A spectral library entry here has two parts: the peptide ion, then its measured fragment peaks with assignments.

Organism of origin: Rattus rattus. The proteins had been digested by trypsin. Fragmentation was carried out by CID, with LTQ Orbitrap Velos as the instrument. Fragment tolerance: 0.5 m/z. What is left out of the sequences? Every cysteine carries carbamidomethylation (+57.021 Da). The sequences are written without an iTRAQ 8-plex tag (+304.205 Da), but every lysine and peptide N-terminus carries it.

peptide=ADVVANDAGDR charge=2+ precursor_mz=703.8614
201.20 20
202.17 12
203.19 15
206.34 11
216.24 16
240.30 16
241.13 14
242.14 14
245.24 18
253.15 16
255.22 20
259.32 14
296.17 18
301.23 16
376.40 45 b1
401.39 10
418.31 63 y4
432.59 10
436.51 10
470.39 15
491.29 94 b2
504.34 25
530.23 16
533.23 11 y5
540.25 14
558.21 11
562.32 11 a3
575.42 12
585.38 10
590.38 62 b3
602.38 47
603.37 49
604.46 9
605.47 44
639.33 16
642.46 21
647.35 13 y6
660.41 12
661.59 23 a4
675.03 14
676.43 14
679.04 10
718.49 24 y7
762.56 17
788.98 15
801.41 10
817.57 18 y8
818.96 12
916.56 100 y9
917.65 16 y9 isotope
989.57 26 b7
990.80 24
1002.65 13
1003.44 9
1013.43 12
1031.73 13 y10
1032.57 13
1088.79 10
1102.61 60
1188.70 19
1224.85 11
1232.86 12 b10
1267.06 17
1302.63 11
Probability: 99%

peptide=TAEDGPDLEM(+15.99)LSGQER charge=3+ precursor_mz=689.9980
201.20 3
213.17 6
224.25 3
226.24 3
233.25 5
243.17 4
259.13 6
261.22 3
277.04 5
304.24 15 y2
305.34 6
372.17 7
388.44 5
390.32 8
406.30 6 b1
432.25 12 y3
433.28 3 y3 isotope
459.37 5 b2-H2O
462.31 4
472.30 4 y4-NH3
477.34 13 b2
478.35 4 b2 isotope
489.23 100 y4
490.28 17 y4 isotope
552.39 5 b8^2
558.29 8 y5-H2O
559.22 4
576.29 74 y5
577.32 16 y5 isotope
578.40 6
602.27 5
606.34 23 b3
607.36 4 b3 isotope
608.28 3
616.90 11 b9^2
646.11 3
721.42 18 b4
738.30 4
747.18 10 b11^2
760.49 3 b5-H2O
774.36 4
777.20 3
778.48 16 b5
779.46 3 b5 isotope
781.67 9 b12-H2O^2
782.56 3
790.62 12 b12^2
819.59 3
836.44 18 y7
837.48 9 y7 isotope
838.55 3
874.32 3
882.75 3
947.60 5
965.57 7 y8
966.51 4 y8 isotope
972.50 8 b7-H2O
973.54 4 b7-H2O isotope
990.54 26 b7
991.51 11 b7 isotope
1085.76 3
1103.65 15 b8
1104.60 6 b8 isotope
1232.74 6 b9
Probability: 99%

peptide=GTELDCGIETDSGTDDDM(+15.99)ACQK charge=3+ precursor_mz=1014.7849
362.26 6 b1
451.37 30 y1
452.32 8 y1 isotope
562.32 21 y2-NH3
579.32 20 y2
592.38 15 b3
593.31 9
704.43 7
705.45 19 b4
706.42 6 b4 isotope
739.49 38 y3
740.48 15 y3 isotope
774.82 15 y11^2
810.50 52 y4
811.49 16 y4 isotope
820.47 35 b5 or b13^2
821.51 8
906.30 8
947.19 15 y14^2
950.58 15
951.53 7
954.46 6
957.54 15 y5
980.43 14 b6
981.58 12
1037.58 22 b7
1038.58 15 b7 isotope
1072.48 16 y6
1073.50 9 y6 isotope
1120.90 7
1136.47 6
1142.94 7
1143.88 8
1149.71 7
1150.60 100 b8
1151.53 51 b8 isotope
1152.62 20
1187.54 21 y7
1223.72 6 b20-H2O^2
1279.60 67 b9
1280.62 32 b9 isotope
1281.81 6
1296.77 10 b21^2
1302.76 14 y8
1303.52 19
1315.53 6
1360.96 9
1362.87 6
1369.88 46
1370.66 30
1380.83 23 b10
1381.69 19 b10 isotope
1403.79 22 y9
1404.60 10 y9 isotope
1412.35 11
1413.21 18
1460.61 8 y10
1495.69 22 b11
1496.70 13 b11 isotope
1547.68 8 y11
1548.58 6 y11 isotope
1565.69 6
1582.76 12 b12
1640.80 7
Probability: 99%

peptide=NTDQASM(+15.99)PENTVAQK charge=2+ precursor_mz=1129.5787
451.46 12 y1
452.47 3 y1 isotope
635.45 21 b3
636.39 5 b3 isotope
650.56 9 y3
651.62 4 y3 isotope
749.61 2 y4
750.65 3
763.56 5 b4
764.65 3 b4 isotope
834.62 9 b5
835.62 5 b5 isotope
850.67 2 y5
903.67 4 b6-H2O
904.59 4
921.62 5 b6
922.69 7
964.73 6 y6
986.75 5
987.64 5
1004.64 7
1005.64 5
1051.25 9
1052.22 3
1058.56 3
1068.63 12 b7
1069.63 9 b7 isotope
1075.96 3
1088.93 7
1089.75 9
1097.97 100
1098.74 19
1173.76 2 y8-NH3
1190.68 32 y8
1191.72 15 y8 isotope
1192.81 5
1230.81 2
1273.71 3
1294.75 4 b9
1360.75 6
1425.65 3
1543.00 2
1544.72 3
1545.86 4
1559.90 2
1560.80 4
1561.97 3
1591.77 3 b12-NH3
1606.87 4 y12-NH3
1608.02 4 y12-NH3 isotope
1609.79 3
1624.82 3
1680.78 3
1744.99 4
1776.95 6
1809.12 4
1841.25 5
1873.15 3
1890.18 3
1891.05 8
1892.19 5
1936.39 3
1954.90 6
1955.74 3
Probability: 99%